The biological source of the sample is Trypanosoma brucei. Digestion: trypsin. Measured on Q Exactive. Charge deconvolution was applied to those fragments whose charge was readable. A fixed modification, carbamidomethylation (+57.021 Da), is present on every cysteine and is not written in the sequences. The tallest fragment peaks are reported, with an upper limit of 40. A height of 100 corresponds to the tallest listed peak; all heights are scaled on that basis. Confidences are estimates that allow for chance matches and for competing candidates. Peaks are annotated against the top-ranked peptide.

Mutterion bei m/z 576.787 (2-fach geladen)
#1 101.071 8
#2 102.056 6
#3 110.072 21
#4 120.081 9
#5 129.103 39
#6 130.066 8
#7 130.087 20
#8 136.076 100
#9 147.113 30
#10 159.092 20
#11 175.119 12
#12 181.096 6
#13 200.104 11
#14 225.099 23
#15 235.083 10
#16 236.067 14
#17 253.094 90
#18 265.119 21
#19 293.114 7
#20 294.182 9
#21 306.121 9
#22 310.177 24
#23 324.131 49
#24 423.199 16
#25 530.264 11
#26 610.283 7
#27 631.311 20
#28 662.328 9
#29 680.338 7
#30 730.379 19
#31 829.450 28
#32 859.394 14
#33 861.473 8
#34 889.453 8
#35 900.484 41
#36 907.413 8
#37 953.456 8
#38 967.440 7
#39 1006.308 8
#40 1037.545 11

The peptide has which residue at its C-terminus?
K (lysine).

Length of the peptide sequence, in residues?
10 residues.

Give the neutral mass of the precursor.
1151.559 Da, the result of (m/z minus 1.00728) times 2.

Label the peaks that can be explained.
ion	m/z
y1	147.113
y2	310.177
y4	530.264
y5	631.311
y6	730.379
y7	829.450
y8	900.484
y9	1037.545
b2	253.094
b3	324.131
b4	423.199
b7	680.338
y1-18	129.103
y1-17	130.087
b2-18	235.083
b3-18	306.121
b7-18	662.328
a2	225.099
imm. H	110.072
imm. Y	136.076

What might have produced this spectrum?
{"DHAVVTGYYK": "99%"}

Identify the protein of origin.
Fibrillarin, putative (Tb10.61.1920, Q388C9), residues 291 to 300 (not unique: other genes encoding it, 1).